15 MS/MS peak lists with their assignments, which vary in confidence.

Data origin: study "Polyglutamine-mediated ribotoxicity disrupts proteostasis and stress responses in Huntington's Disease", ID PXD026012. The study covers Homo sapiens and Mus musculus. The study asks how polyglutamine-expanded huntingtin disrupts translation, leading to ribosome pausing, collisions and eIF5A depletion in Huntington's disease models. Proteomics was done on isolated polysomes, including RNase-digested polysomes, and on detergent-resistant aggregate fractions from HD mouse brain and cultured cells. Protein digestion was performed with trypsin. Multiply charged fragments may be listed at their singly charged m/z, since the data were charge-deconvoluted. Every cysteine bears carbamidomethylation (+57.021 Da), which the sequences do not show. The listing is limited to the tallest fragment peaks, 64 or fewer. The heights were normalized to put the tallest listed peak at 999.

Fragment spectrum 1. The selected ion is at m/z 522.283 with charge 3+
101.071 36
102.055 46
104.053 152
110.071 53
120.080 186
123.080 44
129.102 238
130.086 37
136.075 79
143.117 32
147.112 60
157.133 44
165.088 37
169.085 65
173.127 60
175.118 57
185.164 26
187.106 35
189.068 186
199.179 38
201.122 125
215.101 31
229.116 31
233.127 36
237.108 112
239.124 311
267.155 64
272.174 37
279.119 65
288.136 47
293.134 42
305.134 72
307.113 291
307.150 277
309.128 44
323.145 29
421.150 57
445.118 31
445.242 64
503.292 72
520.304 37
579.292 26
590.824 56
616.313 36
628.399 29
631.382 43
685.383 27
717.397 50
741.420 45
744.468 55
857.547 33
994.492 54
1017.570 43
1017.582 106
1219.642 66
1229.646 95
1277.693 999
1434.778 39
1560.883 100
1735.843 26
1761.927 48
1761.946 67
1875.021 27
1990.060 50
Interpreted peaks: y1 +R = 175.118; y4 +GK[+72.0211]A = 503.292; y5 +K = 631.382; y6 +I = 744.468; y7 +I = 857.547; y8 +C = 1017.582; y9²⁺ +Y = 590.824; y10 +P = 1277.693; y12²⁺ +GV = 717.397; b2 +MG = 189.068; b3 +V = 288.136; int. PYC = 421.150; immonium M = 104.053; immonium Y = 136.075
Top candidate: MGVPYCIIKGK[+72.0211]AR
Probability correct: 0.70

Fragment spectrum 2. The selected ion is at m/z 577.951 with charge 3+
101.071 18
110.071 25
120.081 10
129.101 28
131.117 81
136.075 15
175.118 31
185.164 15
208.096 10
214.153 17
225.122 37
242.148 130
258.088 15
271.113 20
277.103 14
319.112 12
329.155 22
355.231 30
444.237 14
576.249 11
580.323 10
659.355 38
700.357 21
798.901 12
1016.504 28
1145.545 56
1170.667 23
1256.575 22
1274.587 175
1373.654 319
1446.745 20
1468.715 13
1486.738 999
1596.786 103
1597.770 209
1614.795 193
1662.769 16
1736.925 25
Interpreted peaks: y1 +R = 175.118; y6 = 700.357; immonium F = 120.081
Top candidate: GCGVVK[+68.0262]FESPEVAER
Probability correct: 0.25

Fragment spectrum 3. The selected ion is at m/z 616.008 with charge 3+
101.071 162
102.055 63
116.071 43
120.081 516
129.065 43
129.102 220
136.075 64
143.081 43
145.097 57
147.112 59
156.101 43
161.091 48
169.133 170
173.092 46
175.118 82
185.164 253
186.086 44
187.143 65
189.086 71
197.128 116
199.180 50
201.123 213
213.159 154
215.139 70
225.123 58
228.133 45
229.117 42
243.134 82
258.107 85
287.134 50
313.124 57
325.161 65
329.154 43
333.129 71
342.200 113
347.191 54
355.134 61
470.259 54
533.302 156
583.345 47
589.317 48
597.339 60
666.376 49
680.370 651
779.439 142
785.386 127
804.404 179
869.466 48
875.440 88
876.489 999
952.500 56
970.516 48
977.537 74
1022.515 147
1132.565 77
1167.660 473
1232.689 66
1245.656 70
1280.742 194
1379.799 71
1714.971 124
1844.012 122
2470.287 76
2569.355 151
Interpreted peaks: y1 +R = 175.118; y4 +SK[+72.0211]A = 533.302; y5 +F = 680.370; y6 +V = 779.439; y7 +P = 876.489; y8 +T = 977.537; b2 +VL = 213.159; b3 +E = 342.200; b4 +Q = 470.259; b5 +L = 583.345; b8 +TGQ = 869.466; b9 +T = 970.516; y11-H2O = 1245.656; b6-H2O = 666.376; b9-H2O = 952.500; a2 = 185.164; int. PV-CO = 169.133; int. GQ = 186.086; int. LT-CO = 187.143; int. PV = 197.128; int. LT = 215.139; int. LE-H2O = 225.123; int. LE = 243.134; int. EQ = 258.107; int. TGQ = 287.134; immonium Q = 101.071; immonium E = 102.055; immonium F = 120.081
Top candidate: VLEQLTGQTPVFSK[+72.0211]AR
Probability correct: 0.75

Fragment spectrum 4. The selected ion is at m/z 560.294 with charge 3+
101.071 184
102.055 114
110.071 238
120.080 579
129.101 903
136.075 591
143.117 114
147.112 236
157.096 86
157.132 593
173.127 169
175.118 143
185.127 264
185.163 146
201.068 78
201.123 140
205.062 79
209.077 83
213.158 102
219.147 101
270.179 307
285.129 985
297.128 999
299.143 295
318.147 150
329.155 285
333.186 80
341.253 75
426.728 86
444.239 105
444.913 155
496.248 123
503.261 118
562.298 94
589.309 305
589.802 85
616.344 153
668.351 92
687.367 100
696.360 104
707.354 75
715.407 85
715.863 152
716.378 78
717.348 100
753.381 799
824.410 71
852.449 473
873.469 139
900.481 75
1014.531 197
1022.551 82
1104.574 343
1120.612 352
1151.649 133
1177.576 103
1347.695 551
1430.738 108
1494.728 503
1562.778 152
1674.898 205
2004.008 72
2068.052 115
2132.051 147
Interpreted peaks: y1 +K = 147.112; y3 +CK[+68.0262] = 503.261; y4 +L = 616.344; y5 +V = 715.407; y7 +GQ = 900.481; y8 +N = 1014.531; y9²⁺ +Y = 589.309; y11 +GL = 1347.695; y12 +M[+15.9949] = 1494.728; b2 +AL = 185.127; y1-H2O = 129.101; y12-CH4SO = 1430.738; a2 = 157.132; int. LM[+15.9949]G = 318.147; immonium Q = 101.071; immonium Y = 136.075
Top candidate: ALM[+15.9949]GLYNGQVLCK[+68.0262]K
Probability correct: 0.90

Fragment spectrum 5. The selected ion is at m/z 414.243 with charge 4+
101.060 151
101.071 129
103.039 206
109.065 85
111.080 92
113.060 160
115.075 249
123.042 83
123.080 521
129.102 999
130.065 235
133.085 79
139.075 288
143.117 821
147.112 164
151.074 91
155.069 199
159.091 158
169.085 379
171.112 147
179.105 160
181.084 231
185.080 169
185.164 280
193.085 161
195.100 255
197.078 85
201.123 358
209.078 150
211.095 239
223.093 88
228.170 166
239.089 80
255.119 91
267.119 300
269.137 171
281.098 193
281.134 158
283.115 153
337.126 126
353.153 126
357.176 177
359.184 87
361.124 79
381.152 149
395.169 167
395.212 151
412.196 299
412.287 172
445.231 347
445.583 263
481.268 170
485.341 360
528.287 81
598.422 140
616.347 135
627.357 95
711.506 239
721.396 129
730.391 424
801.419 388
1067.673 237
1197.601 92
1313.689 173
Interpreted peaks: y1 +K = 147.112; y4 +CK[+68.0262]L = 616.347; y5 +N = 730.391; y6 +A = 801.419; y10 = 1313.689; y11²⁺ +K = 721.396; y11³⁺ = 481.268; y1-H2O = 129.102; y9-NH3 = 1197.601; a2 = 185.164; immonium W = 159.091
Top candidate: LVKVWNLANCK[+68.0262]LK
Probability correct: 0.90

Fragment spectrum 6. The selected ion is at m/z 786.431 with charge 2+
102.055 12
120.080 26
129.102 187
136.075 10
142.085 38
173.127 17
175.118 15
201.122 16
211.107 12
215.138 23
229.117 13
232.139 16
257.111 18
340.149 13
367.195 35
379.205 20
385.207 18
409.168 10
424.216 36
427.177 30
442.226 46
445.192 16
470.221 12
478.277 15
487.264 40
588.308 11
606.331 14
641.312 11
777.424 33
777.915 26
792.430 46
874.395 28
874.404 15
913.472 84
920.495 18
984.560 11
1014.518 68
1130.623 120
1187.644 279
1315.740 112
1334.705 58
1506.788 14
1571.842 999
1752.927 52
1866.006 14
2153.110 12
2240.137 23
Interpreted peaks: nothing assigned
Top candidate: unassigned

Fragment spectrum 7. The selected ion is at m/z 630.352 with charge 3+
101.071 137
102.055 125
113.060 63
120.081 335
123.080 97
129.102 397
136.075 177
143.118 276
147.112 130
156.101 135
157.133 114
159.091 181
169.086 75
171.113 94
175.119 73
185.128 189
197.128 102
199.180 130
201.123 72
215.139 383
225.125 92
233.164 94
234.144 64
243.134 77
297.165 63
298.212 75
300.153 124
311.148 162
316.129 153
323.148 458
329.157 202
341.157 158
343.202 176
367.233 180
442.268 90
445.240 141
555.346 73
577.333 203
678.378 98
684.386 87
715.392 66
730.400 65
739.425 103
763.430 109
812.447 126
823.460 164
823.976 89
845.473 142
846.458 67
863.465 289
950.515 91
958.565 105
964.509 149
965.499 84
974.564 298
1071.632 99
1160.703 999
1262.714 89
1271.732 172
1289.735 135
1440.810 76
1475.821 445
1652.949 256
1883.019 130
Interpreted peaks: y1 +K = 147.112; y2 +S = 234.144; y5 +PVF = 577.333; y6 +T = 678.378; y8 +GQ = 863.465; y9 +T = 964.509; b3 +AAK[+72.0211] = 343.202; b4 +V = 442.268; b5 +L = 555.346; b6 +E = 684.386; b7 +Q = 812.447; y1-H2O = 129.102; y13-H2O²⁺ = 715.392; immonium Q = 101.071; immonium E = 102.055; immonium F = 120.081
Top candidate: AAK[+72.0211]VLEQLTGQTPVFSK
Probability correct: 0.70

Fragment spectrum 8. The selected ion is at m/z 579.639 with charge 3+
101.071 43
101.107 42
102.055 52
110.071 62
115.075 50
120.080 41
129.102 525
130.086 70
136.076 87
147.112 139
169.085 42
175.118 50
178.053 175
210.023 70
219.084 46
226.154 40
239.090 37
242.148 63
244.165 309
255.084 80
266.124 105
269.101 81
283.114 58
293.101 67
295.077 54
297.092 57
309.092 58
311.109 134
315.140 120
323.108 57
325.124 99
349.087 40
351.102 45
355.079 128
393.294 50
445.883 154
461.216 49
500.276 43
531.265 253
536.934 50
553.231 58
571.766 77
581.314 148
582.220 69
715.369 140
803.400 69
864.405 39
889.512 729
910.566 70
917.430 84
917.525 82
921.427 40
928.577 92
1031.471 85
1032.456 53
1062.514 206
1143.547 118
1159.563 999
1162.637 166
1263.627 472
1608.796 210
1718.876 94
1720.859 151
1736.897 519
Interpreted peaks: y1 +K = 147.112; y2 +P = 244.165; y5 +GAQ = 500.276; y7 +SQ = 715.369; y1-H2O = 129.102; y1-NH3 = 130.086; y2-H2O = 226.154; precursor = 1736.897; immonium Q = 101.071; immonium K = 101.107; immonium E = 102.055
Top candidate: K[+68.0262]PCEKPTLSQGAQPK
Probability correct: 0.30

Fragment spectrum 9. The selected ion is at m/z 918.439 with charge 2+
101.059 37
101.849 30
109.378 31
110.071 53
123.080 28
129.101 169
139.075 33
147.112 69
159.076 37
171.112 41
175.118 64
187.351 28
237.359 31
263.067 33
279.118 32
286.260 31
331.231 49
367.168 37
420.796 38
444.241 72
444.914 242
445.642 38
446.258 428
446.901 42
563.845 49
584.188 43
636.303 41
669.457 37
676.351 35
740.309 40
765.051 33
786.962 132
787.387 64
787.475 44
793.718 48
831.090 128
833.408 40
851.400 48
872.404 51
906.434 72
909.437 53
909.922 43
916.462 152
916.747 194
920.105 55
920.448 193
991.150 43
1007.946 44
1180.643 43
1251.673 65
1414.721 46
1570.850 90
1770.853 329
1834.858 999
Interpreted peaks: y1 +K = 147.112; y3 +AI = 331.231; y6 +PLK = 669.457; y10 = 1180.643; y11 +A = 1251.673; y12 +Y = 1414.721; b2 +M[+15.9949]D = 263.067; b5 +GTY = 584.188; y1-H2O = 129.101; precursor-NH3²⁺ = 909.437; precursor = 1834.858
Top candidate: M[+15.9949]DGTYACSYTPLKAIK at M+1
Probability correct: 0.90

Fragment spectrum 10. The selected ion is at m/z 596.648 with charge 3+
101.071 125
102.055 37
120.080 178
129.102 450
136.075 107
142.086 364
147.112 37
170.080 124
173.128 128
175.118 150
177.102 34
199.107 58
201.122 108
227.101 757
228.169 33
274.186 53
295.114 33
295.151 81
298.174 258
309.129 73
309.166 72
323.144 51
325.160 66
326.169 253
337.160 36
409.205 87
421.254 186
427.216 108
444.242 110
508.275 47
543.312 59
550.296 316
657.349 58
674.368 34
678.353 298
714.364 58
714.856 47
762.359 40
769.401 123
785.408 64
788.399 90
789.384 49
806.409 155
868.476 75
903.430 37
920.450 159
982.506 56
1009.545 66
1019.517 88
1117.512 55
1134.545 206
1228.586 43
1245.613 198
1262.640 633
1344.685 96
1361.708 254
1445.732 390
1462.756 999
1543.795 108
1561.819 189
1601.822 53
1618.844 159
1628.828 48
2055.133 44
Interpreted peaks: nothing assigned
Top candidate: no peptide assigned

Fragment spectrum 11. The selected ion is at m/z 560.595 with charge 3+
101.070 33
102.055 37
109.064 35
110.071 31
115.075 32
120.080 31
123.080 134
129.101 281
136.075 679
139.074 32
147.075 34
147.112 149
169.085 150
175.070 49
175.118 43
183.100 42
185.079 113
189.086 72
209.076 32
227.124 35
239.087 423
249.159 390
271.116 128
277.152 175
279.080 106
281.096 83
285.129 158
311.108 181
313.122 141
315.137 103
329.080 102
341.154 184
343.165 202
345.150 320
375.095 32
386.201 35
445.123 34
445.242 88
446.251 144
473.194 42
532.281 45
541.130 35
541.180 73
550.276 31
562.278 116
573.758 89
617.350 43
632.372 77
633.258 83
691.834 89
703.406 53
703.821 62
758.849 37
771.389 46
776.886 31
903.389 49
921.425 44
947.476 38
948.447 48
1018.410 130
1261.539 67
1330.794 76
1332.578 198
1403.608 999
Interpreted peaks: nothing assigned
Top candidate: no confident match

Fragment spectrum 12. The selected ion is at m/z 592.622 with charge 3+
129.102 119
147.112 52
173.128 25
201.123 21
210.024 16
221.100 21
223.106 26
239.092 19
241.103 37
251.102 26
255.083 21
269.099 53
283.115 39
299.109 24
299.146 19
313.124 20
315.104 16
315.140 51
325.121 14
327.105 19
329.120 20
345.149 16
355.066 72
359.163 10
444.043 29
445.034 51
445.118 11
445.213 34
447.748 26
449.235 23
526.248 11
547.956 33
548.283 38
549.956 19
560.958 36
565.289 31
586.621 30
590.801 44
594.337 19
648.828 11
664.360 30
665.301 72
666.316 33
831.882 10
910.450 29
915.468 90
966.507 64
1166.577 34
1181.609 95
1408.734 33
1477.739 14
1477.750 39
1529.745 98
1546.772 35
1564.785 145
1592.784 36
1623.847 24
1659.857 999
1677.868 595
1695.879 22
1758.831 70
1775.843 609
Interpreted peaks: y1 +K = 147.112; y4 +SSQ = 449.235; y6 +SE = 665.301; y13 = 1408.734; y15²⁺ +SS[+79.9663] = 831.882; b2 +LS = 201.123; y1-H2O = 129.102; y10-NH3²⁺ = 526.248; y14-H3PO4 = 1477.750; y15-H3PO4 = 1564.785; a2 = 173.128; precursor-H2O³⁺ = 586.621; precursor = 1775.843
Top candidate: LSS[+79.9663]LRASTSKSESSQK
Probability correct: 0.40
Not ruled out: LSSLRASTS[+79.9663]KSESSQK, probability 0.15; LSSLRAS[+79.9663]TSKSESSQK, probability 0.15; LSSLRAST[+79.9663]SKSESSQK, probability 0.05

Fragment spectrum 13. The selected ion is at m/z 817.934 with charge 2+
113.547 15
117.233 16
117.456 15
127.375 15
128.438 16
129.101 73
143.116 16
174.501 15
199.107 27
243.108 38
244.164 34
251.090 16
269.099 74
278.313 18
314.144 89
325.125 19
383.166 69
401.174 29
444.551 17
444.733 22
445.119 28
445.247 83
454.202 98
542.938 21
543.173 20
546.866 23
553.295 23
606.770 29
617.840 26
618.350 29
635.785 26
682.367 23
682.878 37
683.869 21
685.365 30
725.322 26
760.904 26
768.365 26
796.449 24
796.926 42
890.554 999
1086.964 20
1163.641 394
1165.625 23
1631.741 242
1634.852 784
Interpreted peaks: y2 +PK = 244.164; y8 = 796.449; y12 = 1163.641; y13²⁺ +A = 617.840; y16²⁺ +QAS = 760.904; b2 +[+43.0058]-AQ = 243.108; b3 +A = 314.144; b4 +S = 401.174; b8 = 768.365; y1-H2O = 129.101; b4-H2O = 383.166; b5-H2O = 454.202; precursor = 1634.852
Top candidate: [+43.0058]-AQASAPAQAPKGAQAPK
Probability correct: 0.40

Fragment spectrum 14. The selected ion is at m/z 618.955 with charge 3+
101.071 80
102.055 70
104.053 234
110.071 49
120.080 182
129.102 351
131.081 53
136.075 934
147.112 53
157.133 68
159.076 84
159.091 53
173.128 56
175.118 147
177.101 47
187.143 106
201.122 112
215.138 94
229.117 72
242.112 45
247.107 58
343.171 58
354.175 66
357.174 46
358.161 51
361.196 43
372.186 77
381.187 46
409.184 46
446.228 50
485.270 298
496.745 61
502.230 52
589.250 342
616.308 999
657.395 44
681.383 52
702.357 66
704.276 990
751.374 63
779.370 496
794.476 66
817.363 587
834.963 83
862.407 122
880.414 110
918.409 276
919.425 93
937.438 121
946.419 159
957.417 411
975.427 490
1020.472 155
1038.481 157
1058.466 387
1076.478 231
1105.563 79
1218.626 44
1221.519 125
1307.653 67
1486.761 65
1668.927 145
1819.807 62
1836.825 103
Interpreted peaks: nothing assigned
Top candidate: unidentified

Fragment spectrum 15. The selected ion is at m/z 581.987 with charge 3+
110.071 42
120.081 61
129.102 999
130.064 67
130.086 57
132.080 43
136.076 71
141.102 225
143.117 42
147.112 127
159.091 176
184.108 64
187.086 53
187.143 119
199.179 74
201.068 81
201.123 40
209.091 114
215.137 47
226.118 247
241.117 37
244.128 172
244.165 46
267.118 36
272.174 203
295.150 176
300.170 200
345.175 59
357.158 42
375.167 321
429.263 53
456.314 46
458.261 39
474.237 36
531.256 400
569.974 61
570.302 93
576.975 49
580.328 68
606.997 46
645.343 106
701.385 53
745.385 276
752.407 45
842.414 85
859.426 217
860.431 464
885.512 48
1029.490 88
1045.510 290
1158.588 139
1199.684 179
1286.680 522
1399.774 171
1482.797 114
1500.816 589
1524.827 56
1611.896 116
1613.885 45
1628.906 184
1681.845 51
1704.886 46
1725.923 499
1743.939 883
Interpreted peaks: nothing assigned
Top candidate: no reliable match